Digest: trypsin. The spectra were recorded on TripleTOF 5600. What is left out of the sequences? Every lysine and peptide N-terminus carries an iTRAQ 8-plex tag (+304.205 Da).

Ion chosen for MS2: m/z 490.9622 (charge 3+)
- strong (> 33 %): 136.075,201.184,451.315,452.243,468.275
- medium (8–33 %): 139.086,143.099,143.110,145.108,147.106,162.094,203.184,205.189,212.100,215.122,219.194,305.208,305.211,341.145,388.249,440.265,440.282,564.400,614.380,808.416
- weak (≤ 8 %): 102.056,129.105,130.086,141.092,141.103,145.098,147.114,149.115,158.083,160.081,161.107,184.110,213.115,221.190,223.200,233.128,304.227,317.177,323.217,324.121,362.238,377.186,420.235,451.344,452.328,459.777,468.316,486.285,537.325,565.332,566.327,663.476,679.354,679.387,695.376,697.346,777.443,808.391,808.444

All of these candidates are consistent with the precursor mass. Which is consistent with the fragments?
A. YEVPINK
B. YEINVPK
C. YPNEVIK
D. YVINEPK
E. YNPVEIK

C, i.e. YPNEVIK.

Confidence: high, 99%
Assignments: [(451.32, "y1"), (564.40, "y2"), (663.48, "y3"), (468.28, "b1"), (565.33, "b2"), (679.39, "b3"), (808.42, "b4"), (388.25, "y4-NH3^2"), (440.28, "a1"), (537.33, "a2"), (341.15, "internal PNE"), (102.06, "imm(E)"), (136.08, "imm(Y)"), (305.21, "tag ion")]